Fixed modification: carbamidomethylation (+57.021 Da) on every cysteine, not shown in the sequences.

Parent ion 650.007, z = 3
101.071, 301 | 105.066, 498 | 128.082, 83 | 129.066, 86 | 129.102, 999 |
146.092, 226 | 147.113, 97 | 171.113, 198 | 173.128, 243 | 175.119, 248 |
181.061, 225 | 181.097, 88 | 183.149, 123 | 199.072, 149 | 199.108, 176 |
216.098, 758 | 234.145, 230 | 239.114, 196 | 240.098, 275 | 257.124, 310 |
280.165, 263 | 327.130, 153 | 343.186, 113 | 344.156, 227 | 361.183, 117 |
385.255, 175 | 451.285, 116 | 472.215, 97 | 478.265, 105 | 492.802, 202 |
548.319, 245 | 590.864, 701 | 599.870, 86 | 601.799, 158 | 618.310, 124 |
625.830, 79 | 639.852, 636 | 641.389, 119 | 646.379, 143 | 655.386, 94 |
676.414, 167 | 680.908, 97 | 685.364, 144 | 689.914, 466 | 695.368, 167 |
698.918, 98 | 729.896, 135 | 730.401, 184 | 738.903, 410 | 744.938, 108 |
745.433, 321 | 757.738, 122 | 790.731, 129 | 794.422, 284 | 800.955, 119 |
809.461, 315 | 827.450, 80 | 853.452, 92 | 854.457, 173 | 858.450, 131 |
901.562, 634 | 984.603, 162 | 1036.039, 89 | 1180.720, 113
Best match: SQQQPTPVT(ph)PKKYPLR (confident)
Elemental formula: C84H139N24O27P; Calculated monoisotopic mass: 1946.9979 Da; Matched intensity: 53%; Bonds covered: 9 of 15; From protein: Histone acetyltransferase KAT7 (KAT7, O95251); Residues: 80-95; Neutral mass: 1946.999 Da
Fragment matches: y1 = 175.12, y3 = 385.26, y4 = 548.32, y5 = 676.41, y7 = 901.56, y7++ = 451.29, y10++ = 639.85, y12++ = 738.90, b2 = 216.10, b3 = 344.16, b4 = 472.22, y8-H3PO4 = 984.60, y8-H3PO4++ = 492.80, y10-H3PO4 = 1180.72, y10-H3PO4++ = 590.86, y11-H3PO4++ = 641.39, y12-H3PO4++ = 689.91, y12-H2O++ = 729.90, y13-NH3++ = 794.42, y14-NH3++ = 858.45, b2-NH3 = 199.07, b3-NH3 = 327.13, int PT-CO = 171.11, int PT-H2O = 181.10, int PT = 199.11, int QQ = 257.12, imm(Q) = 101.07, y12-H2O++ isotope = 730.40

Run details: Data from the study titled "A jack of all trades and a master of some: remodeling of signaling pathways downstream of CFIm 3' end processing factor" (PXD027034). The sample under study is from Homo sapiens. Sample details: material: cultured cells (cell line). The instrument was Q Exactive HF.